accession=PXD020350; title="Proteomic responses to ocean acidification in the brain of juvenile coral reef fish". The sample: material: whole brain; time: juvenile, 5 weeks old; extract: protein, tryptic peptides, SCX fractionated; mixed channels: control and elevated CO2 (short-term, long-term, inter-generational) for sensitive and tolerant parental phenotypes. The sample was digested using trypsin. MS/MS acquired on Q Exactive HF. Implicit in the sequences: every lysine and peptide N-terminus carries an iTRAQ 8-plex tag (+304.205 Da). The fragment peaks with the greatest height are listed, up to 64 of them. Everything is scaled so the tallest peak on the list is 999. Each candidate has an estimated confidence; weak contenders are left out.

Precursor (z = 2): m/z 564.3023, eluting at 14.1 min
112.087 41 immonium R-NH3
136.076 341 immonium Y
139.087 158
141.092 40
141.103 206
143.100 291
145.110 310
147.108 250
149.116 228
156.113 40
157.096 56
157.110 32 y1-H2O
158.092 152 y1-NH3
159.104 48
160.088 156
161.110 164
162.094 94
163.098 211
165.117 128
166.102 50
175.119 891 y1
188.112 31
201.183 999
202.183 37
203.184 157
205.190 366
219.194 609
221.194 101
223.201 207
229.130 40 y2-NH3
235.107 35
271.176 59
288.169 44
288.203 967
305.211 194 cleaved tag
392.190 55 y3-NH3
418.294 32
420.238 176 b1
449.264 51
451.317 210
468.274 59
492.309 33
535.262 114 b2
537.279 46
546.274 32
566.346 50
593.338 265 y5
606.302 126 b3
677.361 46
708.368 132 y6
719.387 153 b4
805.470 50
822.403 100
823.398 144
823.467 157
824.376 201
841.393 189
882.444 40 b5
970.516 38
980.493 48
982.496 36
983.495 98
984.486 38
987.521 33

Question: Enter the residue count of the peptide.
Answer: Peptide length = 7 residues.

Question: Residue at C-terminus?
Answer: R (arginine).

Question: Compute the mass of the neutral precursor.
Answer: In daltons, 1126.590, from (m/z − 1.00728) × 2.

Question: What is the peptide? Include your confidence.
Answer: DDALYAR, probability 0.99

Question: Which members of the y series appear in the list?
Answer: y1, y5 and y6.